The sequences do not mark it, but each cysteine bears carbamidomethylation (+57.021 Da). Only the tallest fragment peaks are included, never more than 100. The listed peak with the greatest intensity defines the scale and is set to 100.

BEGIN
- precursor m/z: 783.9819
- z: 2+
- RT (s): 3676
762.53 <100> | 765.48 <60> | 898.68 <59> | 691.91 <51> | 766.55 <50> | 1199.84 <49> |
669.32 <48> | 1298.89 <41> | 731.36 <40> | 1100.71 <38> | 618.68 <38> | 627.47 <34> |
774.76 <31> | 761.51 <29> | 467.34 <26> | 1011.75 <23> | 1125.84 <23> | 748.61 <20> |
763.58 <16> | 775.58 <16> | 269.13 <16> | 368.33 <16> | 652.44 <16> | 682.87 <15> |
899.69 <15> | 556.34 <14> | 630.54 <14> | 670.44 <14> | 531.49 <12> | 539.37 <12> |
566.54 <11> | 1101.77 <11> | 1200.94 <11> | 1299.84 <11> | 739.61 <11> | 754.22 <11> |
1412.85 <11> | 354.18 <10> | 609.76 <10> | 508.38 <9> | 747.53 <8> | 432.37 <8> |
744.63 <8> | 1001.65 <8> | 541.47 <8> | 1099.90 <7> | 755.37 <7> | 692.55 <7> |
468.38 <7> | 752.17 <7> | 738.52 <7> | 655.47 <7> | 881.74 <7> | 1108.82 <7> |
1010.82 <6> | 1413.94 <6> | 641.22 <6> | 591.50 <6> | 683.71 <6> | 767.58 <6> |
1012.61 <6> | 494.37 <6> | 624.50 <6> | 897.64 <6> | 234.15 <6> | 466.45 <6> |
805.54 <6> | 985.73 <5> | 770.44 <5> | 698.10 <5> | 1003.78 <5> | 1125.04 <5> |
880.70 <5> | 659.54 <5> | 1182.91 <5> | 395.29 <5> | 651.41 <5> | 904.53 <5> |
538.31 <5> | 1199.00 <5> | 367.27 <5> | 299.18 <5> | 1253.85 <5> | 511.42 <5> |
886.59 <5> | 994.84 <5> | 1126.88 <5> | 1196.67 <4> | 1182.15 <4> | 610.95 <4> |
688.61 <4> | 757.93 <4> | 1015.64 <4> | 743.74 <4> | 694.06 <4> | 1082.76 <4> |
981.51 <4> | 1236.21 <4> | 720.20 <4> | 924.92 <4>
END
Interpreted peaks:
y2 +NK[+8.0142] 269.13
y3 +V 368.33
y4 +V 467.34
y5 +V 566.54
y7 +PV 762.53
y8 +K[+8.0142] 898.68
y9 +L 1011.75
y10 +N 1125.84
y11 +Q 1253.85
y11 2+ 627.47
y12 2+ +E 691.91
y13 2+ +L 748.61
b5 556.34
b6 +L 669.32
b7 +K[+8.0142] 805.54
b9 +PV 1001.65
b10 +V 1100.71
b11 +V 1199.84
b12 +V 1298.89
b13 +N 1412.85
y8-H2O 880.70
y10-NH3 1108.82
y13-H2O 2+ 739.61
b5-H2O 538.31
b5-NH3 539.37
b6-H2O 651.41
b6-NH3 652.44
b10-H2O 1082.76
prec-H2O 2+ 774.76
y4 M+1 468.38
b6 M+1 670.44
y7 M+1 763.58
y8 M+1 899.69
y9 M+1 1012.61
b10 M+1 1101.77
y10 M+1 1126.88
b11 M+1 1200.94
b12 M+1 1299.84
b13 M+1 1413.94
Best candidate: ALEQNLK[+8.0142]PVVVVNK[+8.0142]
Posterior probability: 99%
Mods: a heavy SILAC label on K7 and a heavy SILAC label on K14
Molecular formula: C58[13C]12H123N15[15N]4O20
Precursor mass error: +1.1 ppm
Share of listed intensity explained: 58%
Bonds covered: 12 of 13
Precursor neutral mass: 1565.949 Da
Order taken from the database: P8-V9

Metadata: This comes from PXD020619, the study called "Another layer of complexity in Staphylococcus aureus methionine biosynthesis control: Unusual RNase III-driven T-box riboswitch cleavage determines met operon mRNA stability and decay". Organism(s): Staphylococcus aureus subsp. aureus str. Newman. enzyme=trypsin. Tandem mass spectra were obtained by CID. The fragment scans are low resolution (about ±0.5 m/z).